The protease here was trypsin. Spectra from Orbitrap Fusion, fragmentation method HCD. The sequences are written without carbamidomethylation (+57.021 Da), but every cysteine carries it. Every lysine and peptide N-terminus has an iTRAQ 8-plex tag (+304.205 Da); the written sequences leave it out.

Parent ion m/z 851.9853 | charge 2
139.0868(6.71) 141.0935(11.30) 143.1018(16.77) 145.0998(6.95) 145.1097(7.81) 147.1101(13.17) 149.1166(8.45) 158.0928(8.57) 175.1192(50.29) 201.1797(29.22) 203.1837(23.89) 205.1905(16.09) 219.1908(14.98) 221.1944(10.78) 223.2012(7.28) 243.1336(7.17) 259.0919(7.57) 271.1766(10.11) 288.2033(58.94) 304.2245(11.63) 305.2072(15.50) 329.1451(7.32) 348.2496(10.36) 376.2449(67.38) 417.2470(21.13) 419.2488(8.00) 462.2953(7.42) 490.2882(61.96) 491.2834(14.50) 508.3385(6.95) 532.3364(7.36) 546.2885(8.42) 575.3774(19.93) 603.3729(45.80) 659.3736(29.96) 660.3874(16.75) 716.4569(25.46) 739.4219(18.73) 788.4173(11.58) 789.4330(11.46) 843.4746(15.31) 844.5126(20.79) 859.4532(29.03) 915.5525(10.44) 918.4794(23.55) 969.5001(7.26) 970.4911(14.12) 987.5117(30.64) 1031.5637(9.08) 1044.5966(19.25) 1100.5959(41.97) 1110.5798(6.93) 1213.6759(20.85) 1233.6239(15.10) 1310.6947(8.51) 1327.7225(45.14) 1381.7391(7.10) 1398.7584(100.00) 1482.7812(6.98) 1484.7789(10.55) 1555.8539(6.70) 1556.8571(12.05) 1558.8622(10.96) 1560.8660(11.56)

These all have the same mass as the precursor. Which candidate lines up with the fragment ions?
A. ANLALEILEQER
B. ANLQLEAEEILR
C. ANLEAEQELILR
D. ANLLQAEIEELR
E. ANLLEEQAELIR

Choice D (ANLLQAEIEELR).

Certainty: 0.99
Interpreted peaks: 175.1192 (y1 +R), 288.2033 (y2 +L), 417.2470 (y3 +E), 546.2885 (y4 +E), 659.3736 (y5 +I), 788.4173 (y6 +E), 859.4532 (y7 +A), 987.5117 (y8 +Q), 1100.5959 (y9 +L), 1213.6759 (y10 +L), 1327.7225 (y11 +N), 376.2449 (b1 +A), 490.2882 (b2 +N), 603.3729 (b3 +L), 716.4569 (b4 +L), 844.5126 (b5 +Q), 915.5525 (b6 +A), 1044.5966 (b7 +E), 158.0928 (y1-NH3), 271.1766 (y2-NH3), 969.5001 (y8-H2O), 970.4911 (y8-NH3), 1310.6947 (y11-NH3), 1398.7584 (b10-NH3), 348.2496 (a1), 462.2953 (a2), 575.3774 (a3), 843.4746 (precursor-NH3++), 243.1336 (EI internal), 259.0919 (EE internal), 329.1451 (QAE internal)